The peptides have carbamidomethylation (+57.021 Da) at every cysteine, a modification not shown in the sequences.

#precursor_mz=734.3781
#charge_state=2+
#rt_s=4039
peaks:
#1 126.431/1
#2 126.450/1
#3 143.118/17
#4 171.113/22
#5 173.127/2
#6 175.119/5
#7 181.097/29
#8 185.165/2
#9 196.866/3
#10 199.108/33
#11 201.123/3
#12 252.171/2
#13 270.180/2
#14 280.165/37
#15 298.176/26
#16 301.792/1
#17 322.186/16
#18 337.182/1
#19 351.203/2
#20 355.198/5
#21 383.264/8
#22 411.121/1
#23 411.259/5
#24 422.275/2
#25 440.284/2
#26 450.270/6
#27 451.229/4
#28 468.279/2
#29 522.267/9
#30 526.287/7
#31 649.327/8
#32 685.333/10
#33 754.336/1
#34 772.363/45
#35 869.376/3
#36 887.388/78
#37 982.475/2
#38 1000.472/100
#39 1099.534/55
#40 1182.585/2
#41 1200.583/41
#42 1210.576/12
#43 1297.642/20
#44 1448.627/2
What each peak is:
175.119  y(1) +R
322.186  y(2) +F
451.229  y(3) +E
522.267  y(4) +A
685.333  y(5) +Y
772.363  y(6) +S
887.388  y(7) +D
1000.472  y(8) +I
1099.534  y(9) +V
1200.583  y(10) +T
1297.642  y(11) +P
649.327  y(11)^2
171.113  b(2) +GI
468.279  b(5) +PTV
869.376  y(7)-H2O
1182.585  y(10)-H2O
351.203  b(4)-H2O
450.270  b(5)-H2O
143.118  a(2)
440.284  a(5)
173.127  TV-CO internal
181.097  PT-H2O internal
199.108  PT internal
201.123  TV internal
280.165  PTV-H2O internal
298.176  PTV internal
411.259  IPTV internal
526.287  PTVID internal
Call: GIPTVIDSYAEFR
Probability correct: 99%
Other possibilities: none found
Monoisotopic mass: 1466.7405 Da; Precursor error: +0.8 ppm; Matched intensity: 93%; Backbone bonds with an ion: 11 of 12; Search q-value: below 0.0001; Protein: Glycosyl transferase family 1 domain-containing protein (SMACR_05699, A0A8S8ZNX9); Position in protein: 645-657; Taxon: Sordaria macrospora; Observed mass: 1466.742 Da

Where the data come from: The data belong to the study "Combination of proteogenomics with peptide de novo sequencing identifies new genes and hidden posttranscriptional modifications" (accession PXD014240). Derived from Sordaria macrospora. Protease for the digest: trypsin.